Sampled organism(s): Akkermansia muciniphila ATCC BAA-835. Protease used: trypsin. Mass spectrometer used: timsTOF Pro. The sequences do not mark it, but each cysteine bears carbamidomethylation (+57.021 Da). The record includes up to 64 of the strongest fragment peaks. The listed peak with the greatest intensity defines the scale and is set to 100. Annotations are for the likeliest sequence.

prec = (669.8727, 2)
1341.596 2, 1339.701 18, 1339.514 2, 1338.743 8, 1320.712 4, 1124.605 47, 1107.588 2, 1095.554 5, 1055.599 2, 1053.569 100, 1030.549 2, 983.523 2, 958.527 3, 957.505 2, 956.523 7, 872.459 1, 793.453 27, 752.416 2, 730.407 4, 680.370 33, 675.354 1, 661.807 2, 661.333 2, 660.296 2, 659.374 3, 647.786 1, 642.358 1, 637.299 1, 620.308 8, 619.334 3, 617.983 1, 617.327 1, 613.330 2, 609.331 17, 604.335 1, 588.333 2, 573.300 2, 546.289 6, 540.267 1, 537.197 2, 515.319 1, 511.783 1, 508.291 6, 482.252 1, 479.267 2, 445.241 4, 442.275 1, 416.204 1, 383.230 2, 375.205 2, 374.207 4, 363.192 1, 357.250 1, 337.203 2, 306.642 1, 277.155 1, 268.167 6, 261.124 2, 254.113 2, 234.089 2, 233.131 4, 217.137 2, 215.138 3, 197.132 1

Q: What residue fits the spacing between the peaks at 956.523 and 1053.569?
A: Taking the difference yields 97.046, in agreement with proline (P), residue mass 97.053.

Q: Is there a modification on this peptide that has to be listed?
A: Modifications to report: none.

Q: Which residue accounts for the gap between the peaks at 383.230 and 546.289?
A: The interval measures 163.059 and matches tyrosine (Y), residue mass 163.063.

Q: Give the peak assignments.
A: 508.291 y4, 609.331 y5, 680.370 y6, 793.453 y7, 956.523 y8, 1053.569 y9, 1124.605 y10, 613.330 y11^2+, 215.138 b2, 383.230 b4, 546.289 b5, 659.374 b6, 730.407 b7, 1107.588 y10-17, 268.167 b3-18, 1338.743 precursor, 261.124 internal-PY, 277.155 internal-YL, 374.207 internal-PYL, 445.241 internal-APYL

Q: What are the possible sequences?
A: LTAPYLATGYLR, 99%

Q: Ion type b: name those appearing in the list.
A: b2, b4, b5, b6 and b7.